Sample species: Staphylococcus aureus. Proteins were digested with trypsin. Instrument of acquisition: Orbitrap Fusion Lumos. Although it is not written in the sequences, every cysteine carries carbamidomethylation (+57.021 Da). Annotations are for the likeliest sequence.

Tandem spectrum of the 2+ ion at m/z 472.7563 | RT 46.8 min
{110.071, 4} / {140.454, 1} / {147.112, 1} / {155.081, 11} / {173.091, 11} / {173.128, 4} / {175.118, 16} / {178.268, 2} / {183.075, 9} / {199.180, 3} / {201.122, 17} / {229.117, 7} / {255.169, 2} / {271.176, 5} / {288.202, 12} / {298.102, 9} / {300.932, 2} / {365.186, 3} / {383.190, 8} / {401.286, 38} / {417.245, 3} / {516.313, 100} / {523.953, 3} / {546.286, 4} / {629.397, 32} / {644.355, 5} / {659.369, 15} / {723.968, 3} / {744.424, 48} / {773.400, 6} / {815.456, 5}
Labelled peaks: 173.091 a2, 175.118 y1, 183.075 b2-H2O, 201.122 internal DI-CO, 229.117 internal DI, 271.176 y2-NH3, 288.202 y2, 298.102 b3-H2O, 401.286 y3, 516.313 y4, 629.397 y5, 744.424 y6, 815.456 y7
Potential peptides:
1) EADIDLLR 0.99
Mods: none
Explained intensity: 79%
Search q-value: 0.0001
Observed mass: 943.498 Da
Residues the ladder does not order: none